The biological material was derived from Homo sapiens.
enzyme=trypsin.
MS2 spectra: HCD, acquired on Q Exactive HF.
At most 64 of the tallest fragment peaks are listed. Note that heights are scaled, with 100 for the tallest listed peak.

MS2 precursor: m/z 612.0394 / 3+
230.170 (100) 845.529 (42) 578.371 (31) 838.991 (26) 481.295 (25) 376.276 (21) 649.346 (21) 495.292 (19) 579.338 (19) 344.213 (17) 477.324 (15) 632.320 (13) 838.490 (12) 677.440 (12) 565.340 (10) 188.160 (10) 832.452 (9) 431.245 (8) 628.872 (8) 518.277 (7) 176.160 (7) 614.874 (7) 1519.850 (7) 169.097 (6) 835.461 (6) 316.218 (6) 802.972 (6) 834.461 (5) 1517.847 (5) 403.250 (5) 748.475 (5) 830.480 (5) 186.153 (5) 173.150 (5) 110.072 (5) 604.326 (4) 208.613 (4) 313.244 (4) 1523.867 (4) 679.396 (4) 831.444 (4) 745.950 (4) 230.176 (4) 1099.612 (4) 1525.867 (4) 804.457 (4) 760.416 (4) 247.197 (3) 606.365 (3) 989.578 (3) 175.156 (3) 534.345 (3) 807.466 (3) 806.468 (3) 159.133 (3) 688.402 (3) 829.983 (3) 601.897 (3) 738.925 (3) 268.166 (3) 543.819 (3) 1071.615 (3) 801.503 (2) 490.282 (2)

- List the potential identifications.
  [TMT6plex]-NSSNK[TMT6plex]PAVTTK[TMT6plex] (near certain)

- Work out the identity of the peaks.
  169.097 = internal-PA | 230.170 = whole tag | 268.166 = internal-PAV | 316.218 = a1 | 344.213 = b1 | 376.276 = y1 | 403.250 = a2 | 431.245 = b2 | 477.324 = y2 | 490.282 = a3 | 495.292 = b5++ | 518.277 = b3 | 543.819 = b6++ | 578.371 = y3 | 579.338 = b7++ | 601.897 = y7++ | 604.326 = a4 | 606.365 = p-NH3+++ | 628.872 = b8++ | 632.320 = b4 | 677.440 = y4 | 679.396 = b9++ | 745.950 = y10++ | 748.475 = y5 | 845.529 = y6 | 989.578 = b5

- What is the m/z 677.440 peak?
  The peak at m/z 677.440 is y4: the last 4 residues (VTTK), charge 1+.

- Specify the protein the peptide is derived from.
  Nucleolar and coiled-body phosphoprotein 1 (NOLC1, Q14978), residues 386 to 396.